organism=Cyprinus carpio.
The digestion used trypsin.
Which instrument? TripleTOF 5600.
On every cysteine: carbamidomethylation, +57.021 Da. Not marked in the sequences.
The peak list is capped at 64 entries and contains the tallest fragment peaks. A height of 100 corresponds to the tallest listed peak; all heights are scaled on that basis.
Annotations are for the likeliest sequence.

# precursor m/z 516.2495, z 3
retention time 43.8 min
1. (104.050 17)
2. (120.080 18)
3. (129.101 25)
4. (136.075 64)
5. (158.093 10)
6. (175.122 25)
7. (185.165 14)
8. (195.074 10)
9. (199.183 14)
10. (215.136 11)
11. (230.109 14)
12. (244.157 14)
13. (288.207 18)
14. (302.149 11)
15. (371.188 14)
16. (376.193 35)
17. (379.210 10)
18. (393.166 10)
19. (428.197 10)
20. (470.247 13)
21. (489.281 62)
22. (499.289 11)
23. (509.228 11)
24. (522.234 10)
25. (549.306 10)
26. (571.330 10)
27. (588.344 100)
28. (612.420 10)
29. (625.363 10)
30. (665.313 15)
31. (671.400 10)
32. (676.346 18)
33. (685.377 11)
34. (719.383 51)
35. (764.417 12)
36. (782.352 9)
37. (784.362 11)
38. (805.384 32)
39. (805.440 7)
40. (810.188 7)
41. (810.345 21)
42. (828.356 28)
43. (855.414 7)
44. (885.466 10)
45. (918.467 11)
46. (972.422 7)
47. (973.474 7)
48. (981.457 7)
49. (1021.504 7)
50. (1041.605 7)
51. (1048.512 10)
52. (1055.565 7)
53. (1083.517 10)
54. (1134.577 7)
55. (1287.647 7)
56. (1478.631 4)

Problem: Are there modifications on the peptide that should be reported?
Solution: Modifications to report: none.

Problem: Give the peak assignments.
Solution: 588.344 y5 | 136.075 imm(Y) | 489.281 y4 | 719.383 y6 | 376.193 y3 | 828.356 b7 | 175.122 y1 | 810.345 b7-H2O | 120.080 imm(F) | 104.050 imm(M) | 230.109 b2 | 158.093 y1-NH3 | 571.330 y5-NH3 | 1083.517 y9

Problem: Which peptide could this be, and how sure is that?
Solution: TQFSSNYMVLNSR (confidence 99%)

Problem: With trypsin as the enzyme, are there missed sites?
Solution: None were missed.

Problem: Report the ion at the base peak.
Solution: m/z 588.344, ion y5, the last 5 residues (VLNSR), charge 1+.

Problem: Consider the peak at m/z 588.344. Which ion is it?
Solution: The annotation at m/z 588.344 is y5, which stands for the last 5 residues (VLNSR), charge 1+.

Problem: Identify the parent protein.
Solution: Galectin (LOC122148519, A0A9Q9Z3C1), residues 70 to 82.